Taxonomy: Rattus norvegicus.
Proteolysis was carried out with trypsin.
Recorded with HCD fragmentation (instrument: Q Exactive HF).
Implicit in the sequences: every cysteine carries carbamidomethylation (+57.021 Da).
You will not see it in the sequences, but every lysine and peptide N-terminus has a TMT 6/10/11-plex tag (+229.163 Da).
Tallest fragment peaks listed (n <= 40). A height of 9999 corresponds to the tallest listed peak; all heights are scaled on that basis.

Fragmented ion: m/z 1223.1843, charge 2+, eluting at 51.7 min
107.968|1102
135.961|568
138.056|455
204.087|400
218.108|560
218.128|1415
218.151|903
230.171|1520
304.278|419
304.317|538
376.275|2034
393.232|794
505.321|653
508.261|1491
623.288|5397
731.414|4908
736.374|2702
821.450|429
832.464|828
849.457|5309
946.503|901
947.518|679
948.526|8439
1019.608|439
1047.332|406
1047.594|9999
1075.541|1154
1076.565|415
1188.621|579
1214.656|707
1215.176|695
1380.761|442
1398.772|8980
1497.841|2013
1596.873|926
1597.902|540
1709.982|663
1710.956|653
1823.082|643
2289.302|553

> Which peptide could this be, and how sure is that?
#1 YDDILVVPIIENTPEEK, probability 99%

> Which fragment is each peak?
{"230.17": "whole tag", "376.28": "y(1)", "393.23": "b(1)", "505.32": "y(2)", "508.26": "b(2)", "623.29": "b(3)", "731.41": "y(4)", "736.37": "b(4)", "832.46": "y(5)", "849.46": "b(5)", "946.50": "y(6)", "948.53": "b(6)", "1047.59": "b(7)", "1075.54": "y(7)", "1188.62": "y(8)", "1214.66": "parent-NH3²⁺", "1380.76": "y(10)-H2O", "1398.77": "y(10)", "1497.84": "y(11)", "1709.98": "y(13)", "1823.08": "y(14)"}

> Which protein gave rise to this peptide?
Methylthioribulose-1-phosphate dehydratase (Apip, D3ZUI1), residues 154 to 170.